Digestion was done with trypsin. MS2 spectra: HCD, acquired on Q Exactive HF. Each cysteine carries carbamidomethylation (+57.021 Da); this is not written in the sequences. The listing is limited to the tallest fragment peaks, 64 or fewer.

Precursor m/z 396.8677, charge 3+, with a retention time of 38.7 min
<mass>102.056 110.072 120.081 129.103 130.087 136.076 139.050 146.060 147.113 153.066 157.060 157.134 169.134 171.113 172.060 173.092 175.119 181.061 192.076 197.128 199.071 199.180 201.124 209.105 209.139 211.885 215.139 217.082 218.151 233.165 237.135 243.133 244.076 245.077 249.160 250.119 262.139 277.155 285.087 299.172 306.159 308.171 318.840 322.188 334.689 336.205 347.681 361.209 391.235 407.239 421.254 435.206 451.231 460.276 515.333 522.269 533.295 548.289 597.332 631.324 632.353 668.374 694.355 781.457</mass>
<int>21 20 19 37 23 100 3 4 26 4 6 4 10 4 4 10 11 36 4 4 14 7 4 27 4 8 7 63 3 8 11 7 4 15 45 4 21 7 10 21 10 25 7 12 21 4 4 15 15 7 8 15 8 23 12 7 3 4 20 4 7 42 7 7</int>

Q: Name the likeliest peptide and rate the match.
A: DEYIAHVVDK
Reliability: very strong

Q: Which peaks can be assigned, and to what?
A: immonium E = 102.056 | immonium H = 110.072 | y1-H2O = 129.103 | y1-NH3 = 130.087 | immonium Y = 136.076 | y1 = 147.113 | internal-AH = 209.105 | internal-HV-CO = 209.139 | a2 = 217.082 | internal-HV = 237.135 | b2 = 245.077 | internal-YI-CO = 249.160 | y2 = 262.139 | internal-YI = 277.155 | y5++ = 299.172 | internal-AHV = 308.171 | internal-IAH = 322.188 | y6++ = 334.689 | internal-HVV = 336.205 | y3 = 361.209 | y7++ = 391.235 | internal-AHVV = 407.239 | internal-IAHV = 421.254 | internal-HVVD = 451.231 | y4 = 460.276 | y5 = 597.332 | y6 = 668.374 | y7 = 781.457

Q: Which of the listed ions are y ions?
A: y1, y2, y3, y4, y5, y6 and y7.

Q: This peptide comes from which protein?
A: Iron-only hydrogenase,electron-transferring subunit HymB-like (CD630_34060, Q180Q4), residues 552 to 561.

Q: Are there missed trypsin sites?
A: The peptide contains none.

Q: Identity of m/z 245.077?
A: Ion b2 is the peak at m/z 245.077: the first 2 residues (DE), charge 1+.